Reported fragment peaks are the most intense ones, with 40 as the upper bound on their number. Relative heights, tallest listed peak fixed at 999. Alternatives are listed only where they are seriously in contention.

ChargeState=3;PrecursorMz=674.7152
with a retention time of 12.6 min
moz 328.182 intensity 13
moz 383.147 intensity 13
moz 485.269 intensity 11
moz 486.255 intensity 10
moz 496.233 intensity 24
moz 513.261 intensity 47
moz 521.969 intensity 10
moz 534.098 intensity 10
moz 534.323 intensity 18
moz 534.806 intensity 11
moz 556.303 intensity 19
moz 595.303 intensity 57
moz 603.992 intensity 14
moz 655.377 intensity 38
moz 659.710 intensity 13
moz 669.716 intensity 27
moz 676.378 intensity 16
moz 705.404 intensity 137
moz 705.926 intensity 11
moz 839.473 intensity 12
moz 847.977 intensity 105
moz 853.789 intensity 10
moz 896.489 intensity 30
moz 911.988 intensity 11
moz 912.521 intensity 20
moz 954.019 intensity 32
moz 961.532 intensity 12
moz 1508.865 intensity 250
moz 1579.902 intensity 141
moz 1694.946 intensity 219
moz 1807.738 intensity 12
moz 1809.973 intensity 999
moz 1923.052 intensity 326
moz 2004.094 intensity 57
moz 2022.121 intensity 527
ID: VLDNAVTQIRPLQ(+0.98)QQGIK
Confidence: 0.35
Alternatives: VLDNAVTQIRPLQQ(+0.98)QGIK - 0.30; VLDNAVTQIRPLQQQ(+0.98)GIK - 0.25
The fragments leave the site open.
Measured neutral mass: 2021.124 Da
What each peak is for the leading candidate: y8 (912.521), y9++ (534.806), y11++ (655.377), y15 (1694.946), y15++ (847.977), y16 (1809.973), y16+++ (603.992), y17 (1923.052), b3 (328.182), b5 (513.261), y5-NH3 (556.303), y15-NH3++ (839.473), y16-H2O++ (896.489), b5-NH3 (496.233), b6-NH3 (595.303), a5 (485.269), precursor (2022.121)

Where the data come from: Digestion of the proteins employed trypsin. MS instrument: timsTOF Pro | fragmentation: CID.